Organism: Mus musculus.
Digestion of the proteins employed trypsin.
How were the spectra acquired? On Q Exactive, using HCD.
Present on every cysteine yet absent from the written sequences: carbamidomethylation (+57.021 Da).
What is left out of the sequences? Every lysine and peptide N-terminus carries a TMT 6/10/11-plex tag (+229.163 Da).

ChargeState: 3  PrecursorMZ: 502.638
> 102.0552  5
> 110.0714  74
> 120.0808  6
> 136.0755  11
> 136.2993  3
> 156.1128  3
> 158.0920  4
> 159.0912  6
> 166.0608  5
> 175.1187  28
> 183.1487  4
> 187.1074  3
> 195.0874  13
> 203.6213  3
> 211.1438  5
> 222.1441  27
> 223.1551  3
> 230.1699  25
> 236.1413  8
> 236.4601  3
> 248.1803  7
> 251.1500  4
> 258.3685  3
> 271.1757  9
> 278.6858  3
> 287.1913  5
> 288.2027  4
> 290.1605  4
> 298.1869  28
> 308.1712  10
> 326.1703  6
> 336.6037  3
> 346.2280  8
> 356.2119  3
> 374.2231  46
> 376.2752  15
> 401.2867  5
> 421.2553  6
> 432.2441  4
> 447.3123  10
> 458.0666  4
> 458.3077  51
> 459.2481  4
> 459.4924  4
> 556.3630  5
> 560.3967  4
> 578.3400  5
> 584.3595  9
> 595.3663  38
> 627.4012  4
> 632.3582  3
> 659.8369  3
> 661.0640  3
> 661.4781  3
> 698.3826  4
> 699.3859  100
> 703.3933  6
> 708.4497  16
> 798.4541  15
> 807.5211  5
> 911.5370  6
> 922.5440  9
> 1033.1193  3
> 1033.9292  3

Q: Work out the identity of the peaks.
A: immonium H 110.0714, y1-NH3 158.0920, y1 175.1187, int. PI-CO 183.1487, int. HG 195.0874, int. PI 211.1438, int. LH-CO 223.1551, cleaved tag 230.1699, int. LH 251.1500, y2-NH3 271.1757, b1 287.1913, y2 288.2027, y5^2 298.1869, int. LHG 308.1712, int. PID 326.1703, a2 346.2280, b2-H2O 356.2119, b2 374.2231, y3 401.2867, int. LHGL 421.2553, y4 458.3077, a4 556.3630, y5-NH3 578.3400, b4 584.3595, y5 595.3663, b5 699.3859, y6 708.4497, b6 798.4541, y7 807.5211, b7 911.5370, y8 922.5440

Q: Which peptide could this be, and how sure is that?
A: GSPIDVLHGLIR
Confidence: 99%

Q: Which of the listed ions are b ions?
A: b1, b2, b4, b5, b6 and b7.